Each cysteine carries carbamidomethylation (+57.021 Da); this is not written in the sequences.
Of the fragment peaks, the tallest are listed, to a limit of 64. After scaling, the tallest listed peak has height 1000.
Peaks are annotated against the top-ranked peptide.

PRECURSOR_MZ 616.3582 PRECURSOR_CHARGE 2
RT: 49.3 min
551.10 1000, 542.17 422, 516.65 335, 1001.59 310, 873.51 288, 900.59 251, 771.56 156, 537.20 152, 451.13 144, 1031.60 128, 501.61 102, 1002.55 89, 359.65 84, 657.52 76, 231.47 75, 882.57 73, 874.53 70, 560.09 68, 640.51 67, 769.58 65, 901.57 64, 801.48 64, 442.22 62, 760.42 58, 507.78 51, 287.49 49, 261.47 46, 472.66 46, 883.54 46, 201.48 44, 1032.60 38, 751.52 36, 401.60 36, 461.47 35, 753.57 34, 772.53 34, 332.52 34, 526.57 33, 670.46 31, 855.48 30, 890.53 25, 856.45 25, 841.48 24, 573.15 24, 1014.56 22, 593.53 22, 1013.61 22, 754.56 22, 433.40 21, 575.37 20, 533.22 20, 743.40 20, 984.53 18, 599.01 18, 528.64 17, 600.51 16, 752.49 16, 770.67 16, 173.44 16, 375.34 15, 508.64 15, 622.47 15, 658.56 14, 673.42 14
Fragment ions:
m/z 451.13: y8++
m/z 501.61: b9++
m/z 516.65: y9++
m/z 551.10: b10++
m/z 575.37: b5+
m/z 640.51: y6-NH3+
m/z 657.52: y6+
m/z 658.56: y6+ M+1
m/z 743.40: b7-NH3+
m/z 753.57: y7-H2O+
m/z 760.42: b7+
m/z 771.56: y7+
m/z 772.53: y7+ M+1
m/z 855.48: b8-H2O+
m/z 873.51: b8+
m/z 874.53: b8+ M+1
m/z 882.57: y8-H2O+
m/z 900.59: y8+
m/z 901.57: y8+ M+1
m/z 984.53: b9-NH3+
m/z 1001.59: b9+
m/z 1002.55: b9+ M+1
m/z 1013.61: y9-H2O+
m/z 1014.56: y9-NH3+
m/z 1031.60: y9+
m/z 1032.60: y9+ M+1
Ranked matches:
1. SLMENGKIKVL (high)
Modifications: none
Formula: C54H98N14O16S
Calculated mass: 1230.7006 Da
Share of listed intensity explained: 66%
Bond coverage: 8 of 10
Protein match: Apolipoprotein D (APOD, P05090)
Order taken from the database: S1-L2, G6-K7

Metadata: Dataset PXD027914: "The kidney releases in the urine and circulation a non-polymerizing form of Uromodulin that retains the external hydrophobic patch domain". Taxonomy: Homo sapiens. The sample: method: Orbitrap Fusion Lumos, chymotrypsin digest, CID. The digest was prepared with chymotrypsin. Fragmentation by CID. Expect fragment mass errors of up to 0.5 m/z.